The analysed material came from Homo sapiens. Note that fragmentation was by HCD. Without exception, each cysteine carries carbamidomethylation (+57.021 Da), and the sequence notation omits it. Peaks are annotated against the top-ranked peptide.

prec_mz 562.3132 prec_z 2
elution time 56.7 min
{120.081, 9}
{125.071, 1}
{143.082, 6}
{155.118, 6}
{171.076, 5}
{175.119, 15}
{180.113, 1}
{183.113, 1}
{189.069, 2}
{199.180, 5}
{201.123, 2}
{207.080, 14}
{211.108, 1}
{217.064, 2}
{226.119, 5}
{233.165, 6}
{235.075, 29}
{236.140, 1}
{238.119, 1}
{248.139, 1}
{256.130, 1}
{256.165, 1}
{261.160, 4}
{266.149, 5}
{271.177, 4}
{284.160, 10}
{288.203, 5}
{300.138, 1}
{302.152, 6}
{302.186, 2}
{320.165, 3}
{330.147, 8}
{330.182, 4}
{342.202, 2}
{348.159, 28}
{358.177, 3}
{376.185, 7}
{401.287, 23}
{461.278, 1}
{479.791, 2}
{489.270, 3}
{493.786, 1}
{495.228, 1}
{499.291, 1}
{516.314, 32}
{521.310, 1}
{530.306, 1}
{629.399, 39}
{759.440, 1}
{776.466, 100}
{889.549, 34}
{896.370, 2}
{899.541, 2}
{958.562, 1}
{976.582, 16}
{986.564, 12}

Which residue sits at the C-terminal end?
R, that is, arginine.

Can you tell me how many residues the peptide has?
The peptide is 9 residues long.

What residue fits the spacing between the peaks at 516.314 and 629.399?
Observed 113.085, residue mass 113.084, matched to leucine or isoleucine (L/I).

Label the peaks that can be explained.
175.12 is y(1); 288.20 is y(2); 401.29 is y(3); 516.31 is y(4); 629.40 is y(5); 776.47 is y(6); 889.55 is y(7); 976.58 is y(8); 235.08 is b(2); 348.16 is b(3); 495.23 is b(4); 271.18 is y(2)-NH3; 499.29 is y(4)-NH3; 759.44 is y(6)-NH3; 479.79 is y(8)-H2O++; 171.08 is b(2)-CH4SO; 217.06 is b(2)-H2O; 284.16 is b(3)-CH4SO; 330.15 is b(3)-H2O; 207.08 is a(2); 320.17 is a(3); 183.11 is int(SI-H2O); 201.12 is int(SI); 233.17 is int(IF-CO); 261.16 is int(IF); 342.20 is int(LDI); 376.19 is int(FLD); 461.28 is int(SIFL); 489.27 is int(IFLD); 120.08 is F immonium

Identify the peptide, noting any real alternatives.
1) M[Oxidation]SIFLDILR | firm, 99%

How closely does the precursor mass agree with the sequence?
Compared with the calculated m/z (562.3126), the error amounts to +1.0 ppm.